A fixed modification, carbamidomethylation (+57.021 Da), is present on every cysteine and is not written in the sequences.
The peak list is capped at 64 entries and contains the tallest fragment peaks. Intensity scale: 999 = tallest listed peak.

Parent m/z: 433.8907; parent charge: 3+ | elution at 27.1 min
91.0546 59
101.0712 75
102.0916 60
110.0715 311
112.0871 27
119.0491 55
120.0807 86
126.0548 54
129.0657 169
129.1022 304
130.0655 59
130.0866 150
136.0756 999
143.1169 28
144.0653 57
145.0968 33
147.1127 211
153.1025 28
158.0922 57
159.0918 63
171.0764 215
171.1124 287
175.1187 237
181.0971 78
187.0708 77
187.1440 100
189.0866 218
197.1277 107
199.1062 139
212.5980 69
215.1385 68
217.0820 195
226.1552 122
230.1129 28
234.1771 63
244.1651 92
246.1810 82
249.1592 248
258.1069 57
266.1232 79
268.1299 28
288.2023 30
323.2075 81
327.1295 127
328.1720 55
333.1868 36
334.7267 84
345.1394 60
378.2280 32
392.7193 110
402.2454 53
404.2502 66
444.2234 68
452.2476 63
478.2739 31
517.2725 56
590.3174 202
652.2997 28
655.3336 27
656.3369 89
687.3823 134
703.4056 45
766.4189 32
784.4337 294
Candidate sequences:
- TDTPTPPKEWK (very strong, 99%)
PTMs: none
Formula: C59H90N14O19
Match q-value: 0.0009
From protein: Succinate dehydrogenase iron-sulfur subunit (sdhB, N0BGM7)
Measured neutral mass: 1298.650 Da
Order taken from the database: T1-D2, T3-T5, P7-W10
Annotation:
y1-H2O: 129.1022
y1-NH3: 130.0866
y1: 147.1127
imm. W: 159.0918
a2: 189.0866
b2: 217.0820
PPK internal: 323.2075
y6 2+: 392.7193
y3-H2O: 444.2234
PPKE internal: 452.2476
y5: 687.3823
y6-H2O: 766.4189
y6: 784.4337

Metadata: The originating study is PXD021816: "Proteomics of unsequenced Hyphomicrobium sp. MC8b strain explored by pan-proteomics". The material is from Hyphomicrobium sp. MC8b. Conditions of this sample: strain: MC8b; material: cells; medium: mineral minimal medium; time: exponential phase; genome: PRJEB40967. The enzyme used for digestion was trypsin. MS instrument: Q Exactive HF.